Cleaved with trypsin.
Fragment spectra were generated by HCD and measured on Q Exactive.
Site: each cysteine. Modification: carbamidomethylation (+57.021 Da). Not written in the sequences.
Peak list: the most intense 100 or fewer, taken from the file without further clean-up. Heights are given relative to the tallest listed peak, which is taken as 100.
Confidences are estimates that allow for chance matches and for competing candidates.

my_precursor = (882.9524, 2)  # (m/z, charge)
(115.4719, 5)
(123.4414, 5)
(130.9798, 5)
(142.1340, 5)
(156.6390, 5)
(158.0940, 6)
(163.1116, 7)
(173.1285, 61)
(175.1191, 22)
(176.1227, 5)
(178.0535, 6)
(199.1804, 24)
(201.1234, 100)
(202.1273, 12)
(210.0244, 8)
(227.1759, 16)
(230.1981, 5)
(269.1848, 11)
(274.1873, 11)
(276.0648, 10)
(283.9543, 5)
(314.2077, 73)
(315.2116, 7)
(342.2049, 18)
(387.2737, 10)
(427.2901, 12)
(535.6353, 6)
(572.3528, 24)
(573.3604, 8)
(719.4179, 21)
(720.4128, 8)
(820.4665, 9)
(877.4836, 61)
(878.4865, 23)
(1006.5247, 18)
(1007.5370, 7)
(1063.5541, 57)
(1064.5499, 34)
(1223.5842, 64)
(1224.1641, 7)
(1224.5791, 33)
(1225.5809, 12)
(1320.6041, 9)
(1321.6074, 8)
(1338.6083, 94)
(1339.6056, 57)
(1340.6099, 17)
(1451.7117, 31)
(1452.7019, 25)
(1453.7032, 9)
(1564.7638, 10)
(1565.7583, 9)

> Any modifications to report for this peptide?
No, none.

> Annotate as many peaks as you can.
175.1191 y1 +R; 274.1873 y2 +V; 387.2737 y3 +L; 572.3528 y5 +GQ; 719.4179 y6 +F; 820.4665 y7 +T; 877.4836 y8 +G; 1006.5247 y9 +E; 1063.5541 y10 +G; 1223.5842 y11 +C; 1338.6083 y12 +D; 1451.7117 y13 +L; 1564.7638 y14 +L; 201.1234 b2 +SI; 314.2077 b3 +L; 427.2901 b4 +L; 158.0940 y1-NH3; 1320.6041 y12-H2O; 173.1285 a2; 199.1804 internal IL-CO; 227.1759 internal IL; 276.0648 internal DC; 342.2049 internal LLD; 176.1227 y1+i; 202.1273 b2+i; 315.2116 b3+i; 573.3604 y5+i; 878.4865 y8+i; 1007.5370 y9+i; 1064.5499 y10+i; 1224.5791 y11+i; 1225.5809 y11+2i; 1321.6074 y12-H2O+i; 1339.6056 y12+i; 1340.6099 y12+2i; 1565.7583 y14+i

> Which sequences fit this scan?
{"SILLDCGEGTFGQLVR": 0.99}